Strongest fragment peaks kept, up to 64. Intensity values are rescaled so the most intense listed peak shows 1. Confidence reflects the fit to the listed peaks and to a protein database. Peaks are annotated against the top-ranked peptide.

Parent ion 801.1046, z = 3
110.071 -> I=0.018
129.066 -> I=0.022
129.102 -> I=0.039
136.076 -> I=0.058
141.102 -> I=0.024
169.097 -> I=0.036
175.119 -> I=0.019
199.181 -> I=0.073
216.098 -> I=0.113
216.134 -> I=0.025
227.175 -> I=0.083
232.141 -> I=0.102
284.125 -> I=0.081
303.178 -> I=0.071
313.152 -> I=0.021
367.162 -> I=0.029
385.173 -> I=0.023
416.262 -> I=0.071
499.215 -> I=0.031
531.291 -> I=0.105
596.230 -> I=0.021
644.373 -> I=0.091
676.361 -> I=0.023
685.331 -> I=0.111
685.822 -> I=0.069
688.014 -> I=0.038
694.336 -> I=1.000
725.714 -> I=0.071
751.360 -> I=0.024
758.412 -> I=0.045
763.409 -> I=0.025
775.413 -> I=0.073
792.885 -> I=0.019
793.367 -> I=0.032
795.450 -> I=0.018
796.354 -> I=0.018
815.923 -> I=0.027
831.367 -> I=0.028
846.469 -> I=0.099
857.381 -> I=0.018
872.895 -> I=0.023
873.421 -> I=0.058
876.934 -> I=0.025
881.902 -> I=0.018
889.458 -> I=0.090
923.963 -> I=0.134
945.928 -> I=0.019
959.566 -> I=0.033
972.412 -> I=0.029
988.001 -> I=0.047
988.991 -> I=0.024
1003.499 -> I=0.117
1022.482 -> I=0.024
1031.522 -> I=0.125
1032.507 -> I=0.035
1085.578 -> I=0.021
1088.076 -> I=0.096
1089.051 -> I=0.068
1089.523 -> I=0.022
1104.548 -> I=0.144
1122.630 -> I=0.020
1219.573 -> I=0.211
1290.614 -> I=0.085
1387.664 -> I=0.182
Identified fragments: 175.119 is y1, 232.141 is y2, 758.412 is y14 2+, 815.923 is y15 2+, 923.963 is y17 2+, 988.001 is y18 2+, 1031.522 is y19 2+, 688.014 is y19 3+, 1088.076 is y20 2+, 725.714 is y20 3+, 763.409 is y21 3+, 227.175 is b2, 1085.578 is b20 2+, 199.181 is a2
Top candidate: IIISKTDDTSTPVRAELTLDGR, 90%
Molecular formula: C102H177N29O37
Error: +2.5 ppm
Intensity explained: 20%
Backbone bonds with an ion: 9 of 21
From protein: Gliding motility-associated protein GldM (Celly_0757, F0RCB2)
Residues: 252-273

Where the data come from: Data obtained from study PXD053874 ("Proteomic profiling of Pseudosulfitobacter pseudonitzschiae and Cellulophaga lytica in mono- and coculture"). The study's record names Cellulophaga lytica and Pseudosulfitobacter pseudonitzschiae. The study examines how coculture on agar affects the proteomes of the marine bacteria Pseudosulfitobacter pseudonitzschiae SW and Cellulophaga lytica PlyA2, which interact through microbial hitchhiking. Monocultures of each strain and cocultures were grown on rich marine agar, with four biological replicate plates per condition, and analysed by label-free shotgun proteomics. Enzyme used for proteolysis: trypsin. Instrument = Orbitrap Exploris 480; fragmentation = HCD.